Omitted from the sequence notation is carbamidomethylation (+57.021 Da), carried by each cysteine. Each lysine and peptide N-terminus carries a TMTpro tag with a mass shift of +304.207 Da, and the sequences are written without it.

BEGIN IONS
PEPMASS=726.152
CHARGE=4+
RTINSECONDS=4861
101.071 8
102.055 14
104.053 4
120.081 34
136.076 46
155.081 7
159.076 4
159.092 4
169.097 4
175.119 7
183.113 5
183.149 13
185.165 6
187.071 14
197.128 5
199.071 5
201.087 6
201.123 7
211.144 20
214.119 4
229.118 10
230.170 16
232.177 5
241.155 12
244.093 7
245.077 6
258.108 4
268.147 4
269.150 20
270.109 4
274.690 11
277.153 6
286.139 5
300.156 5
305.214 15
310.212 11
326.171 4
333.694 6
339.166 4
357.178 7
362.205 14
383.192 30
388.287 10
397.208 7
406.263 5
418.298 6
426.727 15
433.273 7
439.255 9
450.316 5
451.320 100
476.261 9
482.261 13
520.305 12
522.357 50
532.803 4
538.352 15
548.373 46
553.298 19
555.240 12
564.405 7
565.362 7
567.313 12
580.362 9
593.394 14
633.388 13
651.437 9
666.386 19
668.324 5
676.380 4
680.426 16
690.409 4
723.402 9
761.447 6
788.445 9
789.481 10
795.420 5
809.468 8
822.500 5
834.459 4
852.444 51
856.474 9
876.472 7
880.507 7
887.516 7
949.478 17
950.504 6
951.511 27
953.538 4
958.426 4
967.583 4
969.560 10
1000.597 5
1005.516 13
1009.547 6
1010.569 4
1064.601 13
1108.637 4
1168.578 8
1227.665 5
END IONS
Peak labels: 101.071 Imm-Q, 102.055 Imm-E, 104.053 Imm-M, 136.076 Imm-Y, 286.139 internal GEV, 300.156 internal LGE, 305.214 whole tag, 310.212 internal PLV, 339.166 internal VEQ-H2O, 357.178 internal VEQ, 406.263 b1, 439.255 internal PLVE, 451.320 y1, 522.357 y2, 553.298 b2, 567.313 internal PLVEQ, 593.394 y3, 666.386 b3, 680.426 y4, 723.402 b4, 788.445 b5-CH4SO, 809.468 y5, 852.444 b5, 880.507 y6, 887.516 b6-CH4SO, 951.511 b6, 1000.597 b7-CH4SO, 1009.547 y7, 1064.601 b7, 1227.665 b8
Sequence: TM(+15.99)LGEVLYPLVEQVEAESAAK (prob. 99%)
Monoisotopic mass: 2900.5702 Da; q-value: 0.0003; Precursor neutral mass: 2900.579 Da; Order taken from the database: P9-V14
Further peaks fit a co-eluting peptide: IEESADFQMGVTNK [z=3] - 565.362 y2, 676.380 b3, 822.500 y5, 949.478 b6, 953.538 y6

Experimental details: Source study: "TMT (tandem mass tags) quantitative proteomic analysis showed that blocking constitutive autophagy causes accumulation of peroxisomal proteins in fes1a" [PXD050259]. The biological material was derived from Arabidopsis thaliana. The sample: material: seedlings; medium: MS solid medium. The peptides come from proteins digested with trypsin. The peptide ions were fragmented by HCD; the mass spectrometer was Q Exactive HF.